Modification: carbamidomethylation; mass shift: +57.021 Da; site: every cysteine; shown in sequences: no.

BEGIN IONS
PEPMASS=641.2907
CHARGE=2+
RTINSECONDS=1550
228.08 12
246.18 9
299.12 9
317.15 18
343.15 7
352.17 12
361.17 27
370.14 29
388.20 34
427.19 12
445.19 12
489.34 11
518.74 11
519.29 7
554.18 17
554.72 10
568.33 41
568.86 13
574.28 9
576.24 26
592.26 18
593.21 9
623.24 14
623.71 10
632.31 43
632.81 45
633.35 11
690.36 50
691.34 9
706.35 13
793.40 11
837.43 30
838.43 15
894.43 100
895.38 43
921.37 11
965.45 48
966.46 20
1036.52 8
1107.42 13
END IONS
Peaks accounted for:
361.17: y(3)
489.34: y(4)
576.24: y(5)
690.36: y(6)
837.43: y(7)
894.43: y(8)
965.45: y(9)
1036.52: y(10)
518.74: y(10)(2+)
554.18: y(11)(2+)
246.18: b(3)
317.15: b(4)
388.20: b(5)
445.19: b(6)
592.26: b(7)
706.35: b(8)
793.40: b(9)
921.37: b(10)
343.15: y(3)-H2O
228.08: b(3)-H2O
299.12: b(4)-H2O
370.14: b(5)-H2O
427.19: b(6)-H2O
574.28: b(7)-H2O
1107.42: b(12) or y(11)
632.31: prec-H2O(2+)
593.21: b(7) isotope
691.34: y(6) isotope
838.43: y(7) isotope
895.38: y(8) isotope
966.46: y(9) isotope
First choice: SSAAAGFNSQGER, secure, 99%
Matched intensity: 81%
Bond coverage: 9 of 12
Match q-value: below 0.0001
Source protein: Uncharacterized protein (AB1Y20_016997, A0AB34I833)
Protein positions: 69-81
Protein's organism: Prymnesium parvum

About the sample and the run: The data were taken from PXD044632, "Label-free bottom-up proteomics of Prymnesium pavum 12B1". Organism: Prymnesium parvum. Sample conditions: strain: 12B1; material: lyophilized cell pellet; extract: tryptic peptides (urea/SDS lysate). Enzyme: trypsin. Spectra were acquired by CID fragmentation; the instrument was Orbitrap Fusion. Expect fragment mass errors of up to 0.5 m/z.